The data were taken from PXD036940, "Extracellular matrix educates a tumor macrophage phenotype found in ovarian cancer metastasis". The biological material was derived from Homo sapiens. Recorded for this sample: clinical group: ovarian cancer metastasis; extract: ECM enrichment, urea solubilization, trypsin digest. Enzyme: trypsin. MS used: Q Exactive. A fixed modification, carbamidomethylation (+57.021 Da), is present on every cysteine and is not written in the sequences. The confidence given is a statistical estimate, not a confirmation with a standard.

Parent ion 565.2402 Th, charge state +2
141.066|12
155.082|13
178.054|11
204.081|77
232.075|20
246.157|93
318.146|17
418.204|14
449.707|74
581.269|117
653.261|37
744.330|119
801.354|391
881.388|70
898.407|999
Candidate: CAPGYYGDAR
Estimated probability: 99%
Modifications: only the fixed ones | Explained intensity: 99% | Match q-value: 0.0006 | Species: Homo sapiens
Marked peaks:
155.08: PG internal
204.08: a(2)
232.08: b(2)
246.16: y(2)
318.15: PGY internal
418.20: y(4)
449.71: y(8)²⁺
581.27: y(5)
653.26: PGYYGD internal
744.33: y(6)
801.35: y(7)
881.39: y(8)-NH3
898.41: y(8)